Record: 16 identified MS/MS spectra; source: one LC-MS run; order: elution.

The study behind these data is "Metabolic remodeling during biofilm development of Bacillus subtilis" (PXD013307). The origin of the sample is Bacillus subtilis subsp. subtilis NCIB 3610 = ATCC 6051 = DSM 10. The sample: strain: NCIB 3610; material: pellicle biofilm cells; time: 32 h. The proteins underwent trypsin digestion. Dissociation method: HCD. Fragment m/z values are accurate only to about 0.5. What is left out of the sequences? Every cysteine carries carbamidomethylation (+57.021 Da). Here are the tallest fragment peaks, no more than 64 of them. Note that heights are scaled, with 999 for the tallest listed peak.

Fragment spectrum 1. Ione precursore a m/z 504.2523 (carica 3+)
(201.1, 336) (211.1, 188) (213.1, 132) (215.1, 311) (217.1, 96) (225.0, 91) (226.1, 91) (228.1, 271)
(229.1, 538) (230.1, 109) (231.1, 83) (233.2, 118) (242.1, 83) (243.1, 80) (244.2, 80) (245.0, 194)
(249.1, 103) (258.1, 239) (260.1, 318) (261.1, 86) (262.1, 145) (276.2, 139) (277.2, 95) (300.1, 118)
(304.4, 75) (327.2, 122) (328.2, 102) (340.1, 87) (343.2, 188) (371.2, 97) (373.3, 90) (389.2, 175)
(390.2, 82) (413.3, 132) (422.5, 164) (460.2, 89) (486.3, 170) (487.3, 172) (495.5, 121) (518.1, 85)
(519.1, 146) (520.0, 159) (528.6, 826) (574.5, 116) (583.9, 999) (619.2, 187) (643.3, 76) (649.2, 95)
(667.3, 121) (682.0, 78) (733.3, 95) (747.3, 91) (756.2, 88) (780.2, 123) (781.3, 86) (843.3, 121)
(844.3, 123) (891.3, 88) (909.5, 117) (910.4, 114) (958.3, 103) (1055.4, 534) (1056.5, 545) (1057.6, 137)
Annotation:
y2 +EK 276.2
y3 +L 389.2
y4 +E 518.1
y4 2+ 260.1
y5 +T 619.2
y6 +H 756.2
y7 +S 843.3
y8 +D 958.3
y9 +P 1055.4
y9 2+ 528.6
b2 +ID 229.1
y3-H2O 371.2
b2-H2O 211.1
a2 201.1
a3 300.1
Assignment: IDVQPDSHTELEK
ID confidence: 0.99

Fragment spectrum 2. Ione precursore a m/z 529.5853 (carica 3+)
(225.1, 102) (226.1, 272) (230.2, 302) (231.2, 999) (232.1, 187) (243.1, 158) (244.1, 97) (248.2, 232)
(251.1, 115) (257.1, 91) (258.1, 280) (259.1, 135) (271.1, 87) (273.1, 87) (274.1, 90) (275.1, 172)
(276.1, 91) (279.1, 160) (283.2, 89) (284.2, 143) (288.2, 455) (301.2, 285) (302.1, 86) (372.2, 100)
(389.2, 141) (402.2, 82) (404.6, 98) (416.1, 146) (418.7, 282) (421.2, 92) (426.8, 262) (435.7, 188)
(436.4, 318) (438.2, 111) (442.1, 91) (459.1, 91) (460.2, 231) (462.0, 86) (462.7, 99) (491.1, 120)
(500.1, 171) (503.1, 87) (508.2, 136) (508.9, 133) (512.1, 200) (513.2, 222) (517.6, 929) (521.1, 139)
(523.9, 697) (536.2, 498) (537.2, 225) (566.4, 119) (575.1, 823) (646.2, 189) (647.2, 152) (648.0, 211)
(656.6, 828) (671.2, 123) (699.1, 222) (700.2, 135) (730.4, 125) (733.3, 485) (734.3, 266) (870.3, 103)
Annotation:
y2 +KK 275.1
y3 +N 389.2
y4 +A 460.2
y5 +W 646.2
y6 +S 733.3
y7 +H 870.3
y7 2+ 435.7
y8 2+ +Y 517.6
y9 2+ +D 575.1
y2-H2O 257.1
b3-H2O 421.2
b4-H2O 536.2
b2-H2O or y2-NH3 258.1
b10 2+ or y10 2+ 656.6
prec-H2O 3+ 523.9
b4-H2O 13C 537.2
y6 13C 734.3
Assignment: QFYDYHSWANKK
ID confidence: 0.99

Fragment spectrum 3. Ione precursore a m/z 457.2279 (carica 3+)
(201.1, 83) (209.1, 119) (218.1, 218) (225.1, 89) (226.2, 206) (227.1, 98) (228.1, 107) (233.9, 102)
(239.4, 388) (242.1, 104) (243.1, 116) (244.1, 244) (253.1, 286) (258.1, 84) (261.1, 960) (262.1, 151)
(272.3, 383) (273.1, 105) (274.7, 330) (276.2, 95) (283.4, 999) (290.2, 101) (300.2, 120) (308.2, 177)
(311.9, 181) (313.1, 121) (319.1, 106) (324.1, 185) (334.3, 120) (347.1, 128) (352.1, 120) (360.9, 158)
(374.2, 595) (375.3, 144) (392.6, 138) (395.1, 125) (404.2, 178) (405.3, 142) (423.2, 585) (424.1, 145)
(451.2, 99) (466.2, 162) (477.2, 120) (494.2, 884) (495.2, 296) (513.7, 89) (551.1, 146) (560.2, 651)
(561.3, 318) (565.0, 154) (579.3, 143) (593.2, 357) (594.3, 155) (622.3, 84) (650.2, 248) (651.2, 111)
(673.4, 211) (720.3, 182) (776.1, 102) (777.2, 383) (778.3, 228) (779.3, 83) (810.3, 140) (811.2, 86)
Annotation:
y2 +NK 261.1
y3 +I 374.2
y4 +W 560.2
y5 +C 720.3
y6 +G 777.2
b3 +AVH 308.2
b4 +D 423.2
b5 +A 494.2
b6 +V 593.2
b8 +GC 810.3
y2-H2O 243.1
y2-NH3 244.1
b3-H2O 290.2
b7 or y11 2+ 650.2
y3 13C 375.3
b4 13C 424.1
b5 13C 495.2
y4 13C 561.3
b6 13C 594.3
y6 13C 778.3
b8 13C 811.2
Assignment: AVHDAVGCWINK
ID confidence: 0.99

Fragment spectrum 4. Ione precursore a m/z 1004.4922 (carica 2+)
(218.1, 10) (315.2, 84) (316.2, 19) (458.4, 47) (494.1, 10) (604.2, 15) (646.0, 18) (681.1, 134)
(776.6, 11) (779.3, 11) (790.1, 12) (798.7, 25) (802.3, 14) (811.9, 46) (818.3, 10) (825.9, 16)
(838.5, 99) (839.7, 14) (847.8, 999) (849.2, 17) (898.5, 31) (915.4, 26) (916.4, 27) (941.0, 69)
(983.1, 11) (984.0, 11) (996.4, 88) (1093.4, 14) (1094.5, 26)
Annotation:
y3 +PAK 315.2
b8 915.4
b12 2+ 681.1
b15 2+ +FAD 847.8
b8-NH3 898.5
prec-NH3 2+ 996.4
Assignment: FADRRPGDIATCFADPAK
ID confidence: 0.90

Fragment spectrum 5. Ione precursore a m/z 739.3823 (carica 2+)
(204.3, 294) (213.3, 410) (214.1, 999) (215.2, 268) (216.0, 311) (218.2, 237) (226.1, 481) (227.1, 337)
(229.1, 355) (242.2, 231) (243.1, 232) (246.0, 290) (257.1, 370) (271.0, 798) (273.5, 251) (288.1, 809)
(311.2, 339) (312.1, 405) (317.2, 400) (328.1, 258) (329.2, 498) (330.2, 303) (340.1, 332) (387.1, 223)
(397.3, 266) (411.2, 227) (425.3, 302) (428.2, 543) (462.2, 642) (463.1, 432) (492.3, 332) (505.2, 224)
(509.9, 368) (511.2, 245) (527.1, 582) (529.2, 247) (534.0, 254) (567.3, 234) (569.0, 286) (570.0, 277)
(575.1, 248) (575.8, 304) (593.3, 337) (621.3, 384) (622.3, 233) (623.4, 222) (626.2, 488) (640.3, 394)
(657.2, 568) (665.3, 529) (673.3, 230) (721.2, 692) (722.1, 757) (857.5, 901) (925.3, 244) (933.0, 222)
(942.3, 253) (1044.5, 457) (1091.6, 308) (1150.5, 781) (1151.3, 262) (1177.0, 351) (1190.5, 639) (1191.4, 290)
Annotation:
y3 +IVR 387.1
y5 +AA 529.2
y7 2+ +GA 329.2
y9 +AE 857.5
y11 2+ +FE 567.3
y12 +G 1190.5
b2 +MR 288.1
b4 +GF 492.3
b5 +E 621.3
b7 2+ +AE 411.2
b3-NH3 328.1
a3 317.2
a5 593.3
y12 13C 1191.4
Assignment: MRGFEAEGAAAIVR
ID confidence: 0.99

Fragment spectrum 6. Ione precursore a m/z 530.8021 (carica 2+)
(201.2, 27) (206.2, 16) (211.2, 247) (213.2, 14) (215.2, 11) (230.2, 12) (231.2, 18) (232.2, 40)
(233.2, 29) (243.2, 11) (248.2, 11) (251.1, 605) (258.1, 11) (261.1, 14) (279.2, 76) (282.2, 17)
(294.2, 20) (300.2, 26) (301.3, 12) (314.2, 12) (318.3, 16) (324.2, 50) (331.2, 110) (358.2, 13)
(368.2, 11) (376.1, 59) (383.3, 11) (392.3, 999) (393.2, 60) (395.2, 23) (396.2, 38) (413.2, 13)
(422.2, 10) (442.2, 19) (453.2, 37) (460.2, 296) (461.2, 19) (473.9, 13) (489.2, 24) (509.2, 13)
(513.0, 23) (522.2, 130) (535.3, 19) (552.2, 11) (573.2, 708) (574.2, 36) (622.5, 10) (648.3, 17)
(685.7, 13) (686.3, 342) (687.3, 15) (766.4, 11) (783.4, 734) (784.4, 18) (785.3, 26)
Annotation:
y2 +FK 294.2
y6 785.3
b3-H2O 395.2
b3-NH3 396.2
Assignment: QFHLLQFK
ID confidence: 0.90

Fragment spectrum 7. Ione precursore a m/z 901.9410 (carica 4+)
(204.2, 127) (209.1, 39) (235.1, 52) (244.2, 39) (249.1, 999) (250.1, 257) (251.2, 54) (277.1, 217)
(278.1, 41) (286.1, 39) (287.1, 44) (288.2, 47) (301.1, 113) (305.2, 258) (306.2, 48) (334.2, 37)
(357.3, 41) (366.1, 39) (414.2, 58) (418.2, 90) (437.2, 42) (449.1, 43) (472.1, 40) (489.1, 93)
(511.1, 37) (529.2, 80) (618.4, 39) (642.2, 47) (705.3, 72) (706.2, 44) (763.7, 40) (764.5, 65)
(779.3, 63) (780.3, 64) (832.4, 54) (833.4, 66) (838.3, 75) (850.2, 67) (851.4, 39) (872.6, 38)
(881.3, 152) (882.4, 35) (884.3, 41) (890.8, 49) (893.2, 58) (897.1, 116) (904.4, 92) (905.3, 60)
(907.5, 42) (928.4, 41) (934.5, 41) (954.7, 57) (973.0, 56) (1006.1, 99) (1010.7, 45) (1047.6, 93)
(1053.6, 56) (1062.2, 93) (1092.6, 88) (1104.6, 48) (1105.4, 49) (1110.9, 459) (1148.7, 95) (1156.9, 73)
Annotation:
y2 +GK 204.2
y3 +T 305.2
y4 +L 418.2
y5 +A 489.1
y6 +E 618.4
y7 +S 705.3
y8 +Q 833.4
y9 +A 904.4
y16 2+ 881.3
b2 +YL 277.1
b3 +G 334.2
b4 +D 449.1
y3-H2O 287.1
y3-NH3 288.2
a2 249.1
y9 13C 905.3
Assignment: YLGDQIDIHAGGQDLTFPHHENEIAQSEALTGK
ID confidence: 0.99

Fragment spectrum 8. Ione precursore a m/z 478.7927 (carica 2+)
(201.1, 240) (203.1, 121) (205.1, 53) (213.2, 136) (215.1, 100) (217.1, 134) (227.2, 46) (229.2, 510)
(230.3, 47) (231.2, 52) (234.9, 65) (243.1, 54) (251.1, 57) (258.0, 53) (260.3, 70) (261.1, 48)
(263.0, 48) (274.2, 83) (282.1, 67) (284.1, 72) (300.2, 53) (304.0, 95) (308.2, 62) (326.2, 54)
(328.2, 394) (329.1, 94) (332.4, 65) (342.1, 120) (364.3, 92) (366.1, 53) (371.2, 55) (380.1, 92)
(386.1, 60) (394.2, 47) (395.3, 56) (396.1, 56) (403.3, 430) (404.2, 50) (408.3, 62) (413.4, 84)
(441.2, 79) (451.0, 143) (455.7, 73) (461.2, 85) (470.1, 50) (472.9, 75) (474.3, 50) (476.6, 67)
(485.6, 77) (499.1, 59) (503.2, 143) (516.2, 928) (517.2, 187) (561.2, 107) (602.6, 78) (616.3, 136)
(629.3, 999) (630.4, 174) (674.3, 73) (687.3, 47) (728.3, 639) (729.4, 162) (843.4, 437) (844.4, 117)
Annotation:
y2 +ER 304.0
y3 +V 403.3
y4 +L 516.2
y5 +L 629.3
y6 +V 728.3
y7 +D 843.4
b2 +LD 229.2
b3 +V 328.2
b4 +L 441.2
y3-NH3 386.1
a2 201.1
a3 300.2
y3 13C 404.2
y4 13C 517.2
y5 13C 630.4
y6 13C 729.4
y7 13C 844.4
Assignment: LDVLLVER
ID confidence: 0.99

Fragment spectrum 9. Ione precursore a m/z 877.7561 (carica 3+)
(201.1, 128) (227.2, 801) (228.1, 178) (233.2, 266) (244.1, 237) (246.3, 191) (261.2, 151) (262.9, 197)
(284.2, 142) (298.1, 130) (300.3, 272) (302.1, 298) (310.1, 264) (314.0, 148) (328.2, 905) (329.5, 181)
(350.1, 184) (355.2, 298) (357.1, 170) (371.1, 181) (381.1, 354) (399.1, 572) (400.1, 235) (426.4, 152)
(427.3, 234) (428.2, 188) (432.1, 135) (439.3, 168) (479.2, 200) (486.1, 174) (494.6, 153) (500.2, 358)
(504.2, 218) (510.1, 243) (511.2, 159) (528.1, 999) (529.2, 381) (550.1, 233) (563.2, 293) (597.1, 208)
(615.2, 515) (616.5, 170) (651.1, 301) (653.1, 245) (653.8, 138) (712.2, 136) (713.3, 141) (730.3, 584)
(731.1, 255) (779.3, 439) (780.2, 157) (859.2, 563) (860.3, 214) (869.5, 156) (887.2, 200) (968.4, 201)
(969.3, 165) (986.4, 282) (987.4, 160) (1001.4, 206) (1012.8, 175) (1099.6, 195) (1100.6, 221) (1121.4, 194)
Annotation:
y2 +VK 246.3
y5 +GME 563.2
y7 +TD 779.3
y10 +DQV 1121.4
b8 887.2
b9 +V 986.4
b10 +I 1099.6
y3-H2O 357.1
b18-H2O 2+ or b9-H2O 968.4
y7 13C 780.2
b9 13C 987.4
Assignment: EGLTQDDQVILNPSDQVTDGMEVK
ID confidence: 0.99

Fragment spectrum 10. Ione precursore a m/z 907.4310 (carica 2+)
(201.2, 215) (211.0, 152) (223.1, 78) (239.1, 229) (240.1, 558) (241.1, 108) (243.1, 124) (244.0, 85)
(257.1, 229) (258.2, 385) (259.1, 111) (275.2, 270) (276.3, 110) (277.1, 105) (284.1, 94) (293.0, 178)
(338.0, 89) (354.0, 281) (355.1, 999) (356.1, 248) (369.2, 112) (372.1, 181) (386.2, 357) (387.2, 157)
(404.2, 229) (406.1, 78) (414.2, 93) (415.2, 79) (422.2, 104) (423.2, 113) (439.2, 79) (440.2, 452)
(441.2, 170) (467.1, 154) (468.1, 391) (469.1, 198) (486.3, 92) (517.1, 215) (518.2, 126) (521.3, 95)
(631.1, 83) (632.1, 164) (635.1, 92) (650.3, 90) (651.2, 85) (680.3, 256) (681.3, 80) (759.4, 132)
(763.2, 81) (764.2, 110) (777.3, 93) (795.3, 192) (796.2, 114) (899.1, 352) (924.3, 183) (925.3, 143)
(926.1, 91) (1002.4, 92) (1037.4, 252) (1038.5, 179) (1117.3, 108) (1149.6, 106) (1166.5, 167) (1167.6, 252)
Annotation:
y2 +QK 275.2
y3 +E 404.2
y4 +L 517.1
y5 +Y 680.3
y6 +D 795.3
y7 +E 924.3
y8 +L 1037.4
y9 +E 1166.5
b3 +QQD 372.1
b6 +IYE 777.3
y2-NH3 258.2
y3-H2O 386.2
b2-H2O 239.1
b2-NH3 240.1
b3-H2O 354.0
b3-NH3 355.1
b4-H2O 467.1
b4-NH3 468.1
b6-H2O 759.4
b8-NH3 1002.4
b2 or y2-H2O 257.1
b3-NH3 13C 356.1
y5 13C 681.3
y6 13C 796.2
y8 13C 1038.5
Assignment: QQDIYELEDYLEQK
ID confidence: 0.99

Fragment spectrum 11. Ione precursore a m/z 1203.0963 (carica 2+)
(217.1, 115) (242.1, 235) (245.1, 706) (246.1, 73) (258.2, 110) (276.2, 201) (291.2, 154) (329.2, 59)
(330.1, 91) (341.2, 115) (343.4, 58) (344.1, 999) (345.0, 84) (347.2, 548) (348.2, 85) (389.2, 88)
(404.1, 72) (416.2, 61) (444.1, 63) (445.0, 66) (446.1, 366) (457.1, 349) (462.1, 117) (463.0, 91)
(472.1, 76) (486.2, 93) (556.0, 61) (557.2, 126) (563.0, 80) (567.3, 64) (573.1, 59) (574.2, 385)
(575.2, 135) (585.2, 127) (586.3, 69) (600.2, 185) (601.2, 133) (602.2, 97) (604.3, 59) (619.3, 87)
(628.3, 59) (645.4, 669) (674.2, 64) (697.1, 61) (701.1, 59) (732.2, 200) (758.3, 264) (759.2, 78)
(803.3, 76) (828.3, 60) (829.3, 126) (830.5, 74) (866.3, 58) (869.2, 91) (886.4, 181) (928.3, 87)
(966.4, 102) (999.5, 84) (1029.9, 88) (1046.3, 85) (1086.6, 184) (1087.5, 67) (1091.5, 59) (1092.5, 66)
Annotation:
y2 +EK 276.2
y3 +A 347.2
y4 +V 446.1
y5 +Q 574.2
y6 +A 645.4
y7 +L 758.3
y8 +Q 886.4
y9 +L 999.5
y10 +S 1086.6
b2 +DE 245.1
b3 +V 344.1
b4 +I 457.1
b5 +Q 585.2
b6 +F 732.2
b7 +A 803.3
b9 +DQ 1046.3
y3-H2O 329.2
y3-NH3 330.1
y6-NH3 628.3
b5-H2O 567.3
a2 217.1
a5 or y5-NH3 557.2
y5 13C 575.2
y7 13C 759.2
y10 13C 1087.5
Assignment: DEVIQFADQTGDSLQLAQVAEK
ID confidence: 0.99

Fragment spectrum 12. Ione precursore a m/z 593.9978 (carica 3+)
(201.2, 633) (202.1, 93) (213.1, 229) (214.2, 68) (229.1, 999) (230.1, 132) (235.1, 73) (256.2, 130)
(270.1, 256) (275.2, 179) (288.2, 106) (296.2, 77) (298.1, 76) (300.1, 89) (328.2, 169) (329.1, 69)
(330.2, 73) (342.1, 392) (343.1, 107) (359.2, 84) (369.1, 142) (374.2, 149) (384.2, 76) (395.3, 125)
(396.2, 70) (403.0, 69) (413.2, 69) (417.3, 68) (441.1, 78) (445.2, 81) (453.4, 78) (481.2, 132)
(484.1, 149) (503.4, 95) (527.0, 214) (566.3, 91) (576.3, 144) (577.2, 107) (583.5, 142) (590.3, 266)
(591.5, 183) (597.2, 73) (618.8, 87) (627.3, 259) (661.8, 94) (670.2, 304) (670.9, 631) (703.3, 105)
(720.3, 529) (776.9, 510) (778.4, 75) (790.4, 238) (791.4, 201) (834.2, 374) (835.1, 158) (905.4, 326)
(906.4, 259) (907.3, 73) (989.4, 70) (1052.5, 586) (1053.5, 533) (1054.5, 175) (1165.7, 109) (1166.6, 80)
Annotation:
y2 +KK 275.2
y3 +V 374.2
y4 +E 503.4
y5 +S 590.3
y6 +I 703.3
y7 +S 790.4
y8 +D 905.4
y8 2+ 453.4
y9 +F 1052.5
y9 2+ 527.0
y10 +I 1165.7
y10 2+ 583.5
y11 2+ +S 627.3
y12 2+ +S 670.2
y13 2+ +V 720.3
y14 2+ +L 776.9
y15 2+ +D 834.2
b2 +ID 229.1
b3 +L 342.1
b4 +V 441.1
b6-H2O 597.2
a2 201.2
a4 413.2
y10 13C 1166.6
Assignment: IDLVSSIFDSISEVKK
ID confidence: 0.99

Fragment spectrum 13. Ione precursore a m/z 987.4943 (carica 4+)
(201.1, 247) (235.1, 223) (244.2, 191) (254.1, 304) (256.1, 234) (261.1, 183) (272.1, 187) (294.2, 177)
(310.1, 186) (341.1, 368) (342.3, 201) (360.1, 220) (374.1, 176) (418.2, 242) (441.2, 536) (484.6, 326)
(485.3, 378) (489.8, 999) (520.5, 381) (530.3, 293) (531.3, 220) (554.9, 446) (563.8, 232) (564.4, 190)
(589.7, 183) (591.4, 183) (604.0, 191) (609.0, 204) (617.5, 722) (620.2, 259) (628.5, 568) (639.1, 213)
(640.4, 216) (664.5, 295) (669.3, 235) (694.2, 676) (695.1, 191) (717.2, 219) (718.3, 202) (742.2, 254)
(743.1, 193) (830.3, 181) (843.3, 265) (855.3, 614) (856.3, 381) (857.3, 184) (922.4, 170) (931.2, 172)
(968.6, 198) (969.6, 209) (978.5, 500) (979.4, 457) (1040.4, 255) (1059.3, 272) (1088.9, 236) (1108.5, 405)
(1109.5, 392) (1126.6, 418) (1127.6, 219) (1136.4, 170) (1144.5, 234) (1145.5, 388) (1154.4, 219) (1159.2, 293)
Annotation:
y2 +PK 244.2
y3 +P 341.1
y6 +LTN 669.3
y8 2+ +PD 441.2
y9 +P 978.5
y9 2+ 489.8
y11 +GT 1136.4
y12 2+ +P 617.5
b2 +HP 235.1
b6 742.2
b7 +L 855.3
b8 +L 968.6
b8 2+ 484.6
b9 2+ +A 520.5
b10 +S 1126.6
b10 2+ 563.8
b10-H2O 1108.5
b7 13C 856.3
b10 13C 1127.6
Assignment: HPYTWGLLASMPTLESSGEEELTAIPGTPPDLTNPPK
ID confidence: 0.90

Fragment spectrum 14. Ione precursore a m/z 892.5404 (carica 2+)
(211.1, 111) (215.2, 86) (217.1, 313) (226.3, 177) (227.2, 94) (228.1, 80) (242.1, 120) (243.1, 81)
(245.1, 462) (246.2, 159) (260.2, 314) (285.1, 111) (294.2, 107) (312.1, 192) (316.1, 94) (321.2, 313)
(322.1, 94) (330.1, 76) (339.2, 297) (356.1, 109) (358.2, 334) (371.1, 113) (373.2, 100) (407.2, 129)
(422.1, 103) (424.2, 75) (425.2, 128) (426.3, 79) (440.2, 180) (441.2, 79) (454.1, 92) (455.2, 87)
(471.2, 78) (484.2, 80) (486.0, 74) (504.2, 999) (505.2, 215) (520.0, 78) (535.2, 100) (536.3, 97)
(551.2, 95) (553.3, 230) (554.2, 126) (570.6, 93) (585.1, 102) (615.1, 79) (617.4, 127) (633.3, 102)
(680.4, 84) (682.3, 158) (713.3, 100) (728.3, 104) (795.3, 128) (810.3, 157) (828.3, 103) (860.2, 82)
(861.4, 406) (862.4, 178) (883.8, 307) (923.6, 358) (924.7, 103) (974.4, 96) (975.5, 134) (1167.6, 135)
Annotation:
y2 +IK 260.2
y3 +F 407.2
y4 +P 504.2
y5 +L 617.4
y7 +PF 861.4
y8 +L 974.4
b2 +KP 226.3
b3 +I 339.2
b4 +T 440.2
b5 +I 553.3
b6 +E 682.3
b7 +Q 810.3
b8 +L 923.6
b10 +PF 1167.6
y2-H2O 242.1
b3-H2O 321.2
prec-H2O 2+ 883.8
y4 13C 505.2
y7 13C 862.4
b8 13C 924.7
Assignment: KPITIEQLPFLPFIK
ID confidence: 0.99

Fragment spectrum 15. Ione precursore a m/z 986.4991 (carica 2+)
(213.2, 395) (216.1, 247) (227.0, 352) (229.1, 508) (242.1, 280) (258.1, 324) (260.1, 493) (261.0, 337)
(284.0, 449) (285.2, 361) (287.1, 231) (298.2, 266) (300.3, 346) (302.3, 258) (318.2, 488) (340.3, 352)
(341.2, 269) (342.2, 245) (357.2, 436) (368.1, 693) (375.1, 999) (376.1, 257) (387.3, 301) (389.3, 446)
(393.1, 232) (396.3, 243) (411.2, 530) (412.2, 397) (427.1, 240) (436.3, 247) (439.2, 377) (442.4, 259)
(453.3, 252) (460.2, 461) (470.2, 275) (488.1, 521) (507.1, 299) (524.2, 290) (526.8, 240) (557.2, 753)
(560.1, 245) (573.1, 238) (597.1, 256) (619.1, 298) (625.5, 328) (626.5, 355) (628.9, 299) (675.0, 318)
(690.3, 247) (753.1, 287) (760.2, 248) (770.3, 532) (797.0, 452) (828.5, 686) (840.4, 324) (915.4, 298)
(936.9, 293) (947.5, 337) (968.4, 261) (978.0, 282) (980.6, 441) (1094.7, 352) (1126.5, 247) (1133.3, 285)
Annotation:
y2 +LK 260.1
y4 +EA 460.2
y5 +P 557.2
y8 +LNY 947.5
y9 +F 1094.7
b3 +MQD 375.1
b4 +L 488.1
b4-H2O 470.2
a5 573.1
y2-H2O or b2-H2O 242.1
b3 13C 376.1
Assignment: MQDLINYFLNYPEALK
ID confidence: 0.99

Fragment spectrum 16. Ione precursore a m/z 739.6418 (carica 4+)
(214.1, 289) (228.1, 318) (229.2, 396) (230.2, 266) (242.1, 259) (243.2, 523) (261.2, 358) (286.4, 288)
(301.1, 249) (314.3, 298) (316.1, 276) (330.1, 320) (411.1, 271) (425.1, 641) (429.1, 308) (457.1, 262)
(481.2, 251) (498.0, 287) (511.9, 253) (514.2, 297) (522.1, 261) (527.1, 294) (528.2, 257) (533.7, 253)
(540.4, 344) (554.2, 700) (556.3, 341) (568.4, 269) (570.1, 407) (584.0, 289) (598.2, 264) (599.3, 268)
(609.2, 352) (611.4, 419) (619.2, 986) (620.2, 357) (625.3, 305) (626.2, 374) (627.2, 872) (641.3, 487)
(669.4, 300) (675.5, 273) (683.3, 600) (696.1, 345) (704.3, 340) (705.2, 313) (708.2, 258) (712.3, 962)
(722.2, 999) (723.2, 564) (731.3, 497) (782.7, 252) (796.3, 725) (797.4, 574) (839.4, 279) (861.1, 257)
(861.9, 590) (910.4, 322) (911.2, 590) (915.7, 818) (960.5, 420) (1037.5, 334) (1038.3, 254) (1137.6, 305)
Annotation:
y4 522.1
y5 +P 619.2
y14 2+ 861.1
y15 2+ +V 910.4
y16 2+ +V 960.5
b5 2+ 316.1
b8 +NEY 1037.5
b4-H2O 457.1
y13 2+ or b13 2+ 796.3
y5 13C 620.2
b8 13C 1038.3
Assignment: VLFDRNEYVVELIDRLNTFPFAER
ID confidence: 0.90